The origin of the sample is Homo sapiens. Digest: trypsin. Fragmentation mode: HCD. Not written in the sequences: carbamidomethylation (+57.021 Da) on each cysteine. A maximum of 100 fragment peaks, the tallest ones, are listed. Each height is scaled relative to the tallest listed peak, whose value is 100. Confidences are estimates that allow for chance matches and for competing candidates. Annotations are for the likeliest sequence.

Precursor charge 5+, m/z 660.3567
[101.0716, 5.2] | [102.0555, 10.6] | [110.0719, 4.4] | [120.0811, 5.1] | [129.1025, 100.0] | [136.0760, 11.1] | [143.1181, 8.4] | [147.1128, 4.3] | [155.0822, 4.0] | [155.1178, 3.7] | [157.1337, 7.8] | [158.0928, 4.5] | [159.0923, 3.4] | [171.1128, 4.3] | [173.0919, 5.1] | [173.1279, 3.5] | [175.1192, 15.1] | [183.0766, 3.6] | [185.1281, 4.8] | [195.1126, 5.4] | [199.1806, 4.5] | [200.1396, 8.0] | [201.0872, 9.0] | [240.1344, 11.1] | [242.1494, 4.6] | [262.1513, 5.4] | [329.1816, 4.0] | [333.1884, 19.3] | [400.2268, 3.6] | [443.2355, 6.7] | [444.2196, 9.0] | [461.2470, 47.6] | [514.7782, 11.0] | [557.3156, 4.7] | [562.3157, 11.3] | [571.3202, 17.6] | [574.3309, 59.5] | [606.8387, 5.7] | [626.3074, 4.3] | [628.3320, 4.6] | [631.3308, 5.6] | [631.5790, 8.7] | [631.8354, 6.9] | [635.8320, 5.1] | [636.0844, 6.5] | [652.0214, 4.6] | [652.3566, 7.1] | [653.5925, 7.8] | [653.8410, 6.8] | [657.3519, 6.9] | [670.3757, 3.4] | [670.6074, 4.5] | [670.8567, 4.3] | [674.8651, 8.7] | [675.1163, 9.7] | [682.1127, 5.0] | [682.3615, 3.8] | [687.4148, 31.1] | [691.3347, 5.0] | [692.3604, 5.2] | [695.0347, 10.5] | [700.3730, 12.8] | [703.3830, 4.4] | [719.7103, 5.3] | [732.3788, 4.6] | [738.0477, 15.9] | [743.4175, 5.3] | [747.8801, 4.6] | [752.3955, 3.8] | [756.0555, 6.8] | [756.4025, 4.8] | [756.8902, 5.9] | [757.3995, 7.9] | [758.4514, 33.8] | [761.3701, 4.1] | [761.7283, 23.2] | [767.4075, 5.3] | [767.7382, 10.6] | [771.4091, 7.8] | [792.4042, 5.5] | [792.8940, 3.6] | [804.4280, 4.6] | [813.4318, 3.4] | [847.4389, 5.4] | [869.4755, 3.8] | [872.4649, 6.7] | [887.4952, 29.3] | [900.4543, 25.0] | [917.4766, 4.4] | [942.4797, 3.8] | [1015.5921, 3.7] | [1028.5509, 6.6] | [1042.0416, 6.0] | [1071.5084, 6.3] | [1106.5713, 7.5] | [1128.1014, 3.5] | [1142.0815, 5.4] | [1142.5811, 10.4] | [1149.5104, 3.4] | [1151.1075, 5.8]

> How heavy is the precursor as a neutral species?
It is 3296.747 Da, since (m/z − 1.00728) × 5 gives that value.

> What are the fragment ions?
y1 (175.1192), y2 (262.1513), y3 (333.1884), y4 (461.2470), y5 (574.3309), y6 (687.4148), y7 (758.4514), y8 (887.4952), y9 (1015.5921), y19(3+) (719.7103), b6 (700.3730), b7 (771.4091), b8 (900.4543), b9 (1028.5509), b9(2+) (514.7782), b11(2+) (606.8387), b17(3+) (652.0214), b18(2+) (1042.0416), b18(3+) (695.0347), b19(2+) (1106.5713), b19(3+) (738.0477), b20(2+) (1142.0815), b20(3+) (761.7283), b21(3+) (804.4280), b22(3+) (847.4389), y1-NH3 (158.0928), y4-H2O (443.2355), y4-NH3 (444.2196), b6-H2O (682.3615), b10-H2O(2+) (562.3157), a7 (743.4175), a8 (872.4649), int LA-CO (157.1337), int EA-CO (173.0919), int EA-H2O (183.0766), int LA (185.1281), int AK (200.1396), int EA (201.0872), int LQ (242.1494), int AEK (329.1816), imm(Q) (101.0716), imm(E) (102.0555), b17(3+)+i (652.3566), b20(2+)+i (1142.5811)

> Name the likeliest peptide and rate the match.
1. KRAQSEAEKLAKERQEAEEAKEALLQASR (confident, 99%)

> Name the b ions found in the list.
b6, b7, b8, b9, b11, b17, b18, b19, b20, b21 and b22.

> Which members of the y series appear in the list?
y1, y2, y3, y4, y5, y6, y7, y8, y9 and y19.